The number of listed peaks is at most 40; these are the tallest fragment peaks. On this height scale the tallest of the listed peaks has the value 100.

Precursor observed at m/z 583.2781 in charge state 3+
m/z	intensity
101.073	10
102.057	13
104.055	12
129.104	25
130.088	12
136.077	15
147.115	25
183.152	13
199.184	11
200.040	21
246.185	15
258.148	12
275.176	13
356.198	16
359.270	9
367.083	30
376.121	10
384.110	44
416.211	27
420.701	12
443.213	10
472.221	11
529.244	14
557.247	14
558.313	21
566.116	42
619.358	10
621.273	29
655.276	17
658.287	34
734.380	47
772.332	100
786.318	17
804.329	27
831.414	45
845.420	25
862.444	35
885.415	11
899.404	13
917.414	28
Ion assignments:
  147.115 y1
  275.176 y2
  621.273 y5
  831.414 y7
  416.211 y7^2+
  804.329 b6
  917.414 b7
  129.104 y1-H2O
  130.088 y1-NH3
  258.148 y2-NH3
  655.276 b5-H2O
  786.318 b6-H2O
  899.404 b7-H2O
  102.057 a1
  557.247 internal PLC[Carbamidomethyl]AD
  101.073 imm(Q)
  104.055 imm(M)
First choice: EEEREMLPLC[Carbamidomethyl]ADQK
Reliability: fairly confident
Precursor mass error: +11.9 ppm
Intensity explained: 38%
Bond coverage: 5 of 13
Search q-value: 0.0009
Protein: Aldo/keto reductase (RAK27_17300, A0AAW9K0N8)
Protein positions: 194-207
Organism: Carnobacterium maltaromaticum
Stretches of unproven order: E1-M6, P8-L9, C10-D12

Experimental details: Sample conditions: material: bacterial cells; medium: meat simulation medium; time: exponential growth phase. Digest: trypsin. Which instrument and fragmentation? Q Exactive HF-X and HCD.